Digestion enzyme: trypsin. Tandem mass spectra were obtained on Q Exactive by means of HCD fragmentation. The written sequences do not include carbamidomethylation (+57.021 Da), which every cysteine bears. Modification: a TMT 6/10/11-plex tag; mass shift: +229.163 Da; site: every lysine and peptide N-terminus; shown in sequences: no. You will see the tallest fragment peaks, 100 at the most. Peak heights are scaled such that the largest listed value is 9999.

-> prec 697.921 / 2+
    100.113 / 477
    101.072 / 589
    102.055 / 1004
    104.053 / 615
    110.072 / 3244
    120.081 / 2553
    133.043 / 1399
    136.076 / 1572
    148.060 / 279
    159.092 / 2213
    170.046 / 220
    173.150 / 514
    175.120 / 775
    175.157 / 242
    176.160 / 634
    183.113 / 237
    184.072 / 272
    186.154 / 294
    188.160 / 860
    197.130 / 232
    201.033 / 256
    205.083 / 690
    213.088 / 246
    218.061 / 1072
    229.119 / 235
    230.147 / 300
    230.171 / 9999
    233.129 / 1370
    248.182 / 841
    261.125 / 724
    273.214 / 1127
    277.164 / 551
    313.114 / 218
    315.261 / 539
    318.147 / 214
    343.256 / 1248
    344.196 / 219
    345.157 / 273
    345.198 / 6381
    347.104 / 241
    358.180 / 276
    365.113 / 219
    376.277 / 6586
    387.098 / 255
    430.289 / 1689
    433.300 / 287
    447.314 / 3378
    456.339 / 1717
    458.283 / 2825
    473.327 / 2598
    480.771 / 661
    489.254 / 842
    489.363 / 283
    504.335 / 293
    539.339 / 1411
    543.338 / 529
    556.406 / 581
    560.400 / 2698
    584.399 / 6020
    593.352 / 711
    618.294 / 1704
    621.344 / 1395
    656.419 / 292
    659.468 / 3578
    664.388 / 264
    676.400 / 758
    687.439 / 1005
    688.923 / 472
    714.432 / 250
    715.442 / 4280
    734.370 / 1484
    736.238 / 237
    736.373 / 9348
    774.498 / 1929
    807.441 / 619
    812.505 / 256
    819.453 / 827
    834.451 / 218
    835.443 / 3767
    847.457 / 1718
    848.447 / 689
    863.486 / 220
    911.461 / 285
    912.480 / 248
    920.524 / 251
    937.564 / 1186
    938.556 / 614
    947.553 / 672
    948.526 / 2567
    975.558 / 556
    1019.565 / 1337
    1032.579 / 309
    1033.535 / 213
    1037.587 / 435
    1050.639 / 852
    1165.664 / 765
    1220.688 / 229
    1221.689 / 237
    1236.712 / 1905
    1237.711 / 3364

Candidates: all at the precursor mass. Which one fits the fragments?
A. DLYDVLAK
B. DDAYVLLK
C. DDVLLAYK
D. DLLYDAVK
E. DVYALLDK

Option A.

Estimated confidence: 99%
Labelled peaks:
136.08: Imm-Y
230.17: intact tag
345.20: b1
376.28: y1
430.29: a2
447.31: y2
458.28: b2
560.40: y3
593.35: a3
621.34: b3
659.47: y4
736.37: b4
774.50: y5
835.44: b5
920.52: y6-NH3
937.56: y6
948.53: b6
1019.57: b7
1050.64: y7